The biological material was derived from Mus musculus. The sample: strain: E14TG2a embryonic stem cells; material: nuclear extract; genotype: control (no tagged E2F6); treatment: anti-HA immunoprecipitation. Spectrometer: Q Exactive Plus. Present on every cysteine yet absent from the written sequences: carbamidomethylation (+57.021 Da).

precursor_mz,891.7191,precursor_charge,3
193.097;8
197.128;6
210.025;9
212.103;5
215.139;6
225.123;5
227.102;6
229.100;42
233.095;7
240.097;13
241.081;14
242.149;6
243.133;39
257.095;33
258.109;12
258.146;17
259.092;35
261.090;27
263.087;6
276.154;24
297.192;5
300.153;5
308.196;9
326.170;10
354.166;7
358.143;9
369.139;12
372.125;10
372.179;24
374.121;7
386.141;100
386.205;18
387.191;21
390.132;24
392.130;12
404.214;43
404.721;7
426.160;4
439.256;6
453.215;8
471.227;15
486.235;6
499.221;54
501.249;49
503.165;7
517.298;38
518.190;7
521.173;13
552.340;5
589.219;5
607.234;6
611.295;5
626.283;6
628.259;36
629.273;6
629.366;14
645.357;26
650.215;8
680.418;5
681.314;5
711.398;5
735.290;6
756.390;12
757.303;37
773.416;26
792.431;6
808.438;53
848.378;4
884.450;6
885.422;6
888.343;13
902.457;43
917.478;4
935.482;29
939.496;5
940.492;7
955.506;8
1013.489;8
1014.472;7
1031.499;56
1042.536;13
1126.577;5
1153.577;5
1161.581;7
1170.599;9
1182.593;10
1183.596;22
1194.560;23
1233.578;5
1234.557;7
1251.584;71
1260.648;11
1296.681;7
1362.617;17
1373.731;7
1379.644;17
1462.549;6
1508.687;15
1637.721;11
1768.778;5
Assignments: y2 +EK (276.154), y3 +Q (404.214), y4 +I (517.298), y5 +Q (645.357), y6 +Q (773.416), y7 +E (902.457), y8 +E (1031.499), y9 +Y (1194.560), y10 +G (1251.584), y11 +Q (1379.644), y12 +E (1508.687), y13 +E (1637.721), y14 +M (1768.778), y2-H2O (258.146), y3-H2O (386.205), y3-NH3 (387.191), y6-NH3 (756.390), y7-H2O (884.450), y7-NH3 (885.422), y8-H2O (1013.489), y8-NH3 (1014.472), y10-H2O (1233.578), y10-NH3 (1234.557), y11-NH3 (1362.617), y11-H2O++ (681.314), b12-NH3 (1462.549), internal ELE-H2O (354.166), internal EEM-H2O (372.125), internal ELE (372.179), internal EMM-H2O (374.121), internal EEM (390.132), internal EMM (392.130), internal MEEQ (518.190), internal EEMM (521.173)
Best match: CLELEEMMEEQGYEEQQIQEK
Conf.: 99%
Mods: only the fixed ones; Formula: C110H173N27O44S3; Precursor error: +2.3 ppm; Share of listed intensity explained: 40%; Bonds covered: 13 of 20; Residues whose order the peaks leave open: C1-M7, E20-K21